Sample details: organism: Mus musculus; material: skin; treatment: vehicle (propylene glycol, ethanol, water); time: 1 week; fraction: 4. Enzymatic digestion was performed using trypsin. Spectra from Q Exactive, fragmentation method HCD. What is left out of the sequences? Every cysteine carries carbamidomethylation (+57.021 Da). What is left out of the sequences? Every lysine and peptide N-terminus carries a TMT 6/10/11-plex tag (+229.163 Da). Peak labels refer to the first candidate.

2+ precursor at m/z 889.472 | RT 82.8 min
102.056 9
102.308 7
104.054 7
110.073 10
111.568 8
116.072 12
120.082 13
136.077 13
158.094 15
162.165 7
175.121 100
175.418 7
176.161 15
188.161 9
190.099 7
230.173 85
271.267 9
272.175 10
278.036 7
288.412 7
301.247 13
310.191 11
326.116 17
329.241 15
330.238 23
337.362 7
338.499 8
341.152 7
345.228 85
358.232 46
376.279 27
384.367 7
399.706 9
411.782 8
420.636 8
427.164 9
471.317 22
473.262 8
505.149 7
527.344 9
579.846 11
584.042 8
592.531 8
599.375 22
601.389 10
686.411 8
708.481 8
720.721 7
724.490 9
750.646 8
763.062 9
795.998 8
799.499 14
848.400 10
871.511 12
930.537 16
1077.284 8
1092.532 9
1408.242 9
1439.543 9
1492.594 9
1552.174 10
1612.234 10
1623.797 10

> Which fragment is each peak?
m/z 175.121: y1
m/z 345.228: y3
m/z 848.400: y7
m/z 1092.532: y9
m/z 358.232: b1
m/z 471.317: b2
m/z 599.375: b3
m/z 686.411: b4
m/z 799.499: b5
m/z 930.537: b6
m/z 158.094: y1-NH3
m/z 330.238: a1
m/z 102.056: E immonium
m/z 104.054: M immonium
m/z 230.173: whole tag

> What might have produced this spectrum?
QIQSLMCEVDGLR (99%)

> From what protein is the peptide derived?
Peripherin (Prph, G3X981, Mus musculus), residues 354 to 366.

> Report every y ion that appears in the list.
y1, y3, y7 and y9.

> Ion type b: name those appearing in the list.
b1, b2, b3, b4, b5 and b6.